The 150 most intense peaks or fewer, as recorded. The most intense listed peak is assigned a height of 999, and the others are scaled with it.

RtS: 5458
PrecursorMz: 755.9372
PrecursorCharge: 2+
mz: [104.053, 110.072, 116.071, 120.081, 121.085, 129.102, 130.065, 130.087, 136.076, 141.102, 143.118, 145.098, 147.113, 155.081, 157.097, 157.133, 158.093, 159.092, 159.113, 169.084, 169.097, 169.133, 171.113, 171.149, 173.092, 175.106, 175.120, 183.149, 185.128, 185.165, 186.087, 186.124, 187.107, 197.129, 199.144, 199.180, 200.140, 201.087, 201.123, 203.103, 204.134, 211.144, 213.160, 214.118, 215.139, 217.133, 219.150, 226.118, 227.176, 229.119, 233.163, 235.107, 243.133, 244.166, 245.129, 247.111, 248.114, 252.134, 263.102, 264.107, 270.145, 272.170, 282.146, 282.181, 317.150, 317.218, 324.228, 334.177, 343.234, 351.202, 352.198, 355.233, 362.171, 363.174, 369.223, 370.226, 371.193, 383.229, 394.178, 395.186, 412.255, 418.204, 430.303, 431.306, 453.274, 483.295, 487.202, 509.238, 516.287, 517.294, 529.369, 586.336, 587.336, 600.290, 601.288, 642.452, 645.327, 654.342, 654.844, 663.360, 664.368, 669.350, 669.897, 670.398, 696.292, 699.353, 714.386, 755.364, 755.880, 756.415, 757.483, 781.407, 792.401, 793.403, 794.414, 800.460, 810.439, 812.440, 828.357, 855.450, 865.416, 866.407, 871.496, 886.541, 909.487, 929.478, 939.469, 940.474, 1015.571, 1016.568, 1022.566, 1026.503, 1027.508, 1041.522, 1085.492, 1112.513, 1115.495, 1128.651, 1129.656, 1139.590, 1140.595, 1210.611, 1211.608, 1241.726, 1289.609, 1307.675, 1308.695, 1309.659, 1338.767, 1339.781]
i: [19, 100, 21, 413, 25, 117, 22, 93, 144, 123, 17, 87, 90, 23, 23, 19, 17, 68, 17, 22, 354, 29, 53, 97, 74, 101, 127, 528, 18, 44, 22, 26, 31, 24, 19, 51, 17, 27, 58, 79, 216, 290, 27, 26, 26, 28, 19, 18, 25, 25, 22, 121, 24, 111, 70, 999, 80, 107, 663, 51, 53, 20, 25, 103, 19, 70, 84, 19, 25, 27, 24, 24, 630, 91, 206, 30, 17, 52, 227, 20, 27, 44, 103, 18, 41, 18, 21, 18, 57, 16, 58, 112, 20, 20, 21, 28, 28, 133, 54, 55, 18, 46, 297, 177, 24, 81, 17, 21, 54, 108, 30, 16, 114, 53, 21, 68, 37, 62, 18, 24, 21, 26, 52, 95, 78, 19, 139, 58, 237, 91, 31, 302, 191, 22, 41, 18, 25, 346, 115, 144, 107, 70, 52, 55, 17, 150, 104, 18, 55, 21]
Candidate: ATPILEEDLVLIGK (high)
Molecular formula: C69H119N15O22 | Precursor mass error: -3.7 ppm | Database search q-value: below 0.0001 | From protein: Transcriptional regulator, LysR family (Pden_4880, A1BBP6) | Location: 157-170 | Taxon: Paracoccus denitrificans | Measured neutral mass: 1509.860 Da | Residues whose order the peaks leave open: A1-T2, E6-D8
Peak annotations:
| m/z | ion |
|---|---|
| 147.113 | y1+ |
| 204.134 | y2+ |
| 317.218 | y3+ |
| 430.303 | y4+ |
| 529.369 | y5+ |
| 642.452 | y6+ |
| 1015.571 | y9+ |
| 1128.651 | y10+ |
| 1241.726 | y11+ |
| 669.897 | y12++ |
| 173.092 | b2+ |
| 270.145 | b3+ |
| 383.229 | b4+ |
| 129.102 | y1-H2O+ |
| 130.087 | y1-NH3+ |
| 186.124 | y2-H2O+ |
| 187.107 | y2-NH3+ |
| 155.081 | b2-H2O+ |
| 252.134 | b3-H2O+ |
| 145.098 | a2+ |
| 355.233 | a4+ |
| 324.228 | int(PIL) |
| 453.274 | int(PILE) |
| 487.202 | int(LEED) |
| 431.306 | y4+ M+1 |
| 670.398 | y12++ M+1 |
| 1016.568 | y9+ M+1 |
| 1129.656 | y10+ M+1 |

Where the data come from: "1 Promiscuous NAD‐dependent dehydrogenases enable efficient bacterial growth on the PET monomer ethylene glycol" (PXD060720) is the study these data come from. The specimen is from Paracoccus denitrificans SD1. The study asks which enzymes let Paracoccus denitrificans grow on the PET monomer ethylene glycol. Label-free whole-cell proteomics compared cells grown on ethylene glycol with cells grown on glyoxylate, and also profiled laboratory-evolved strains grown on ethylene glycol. The sample: material: cells. Protein digestion was performed with trypsin. Precursors were fragmented using HCD; instrument: Orbitrap Exploris 480.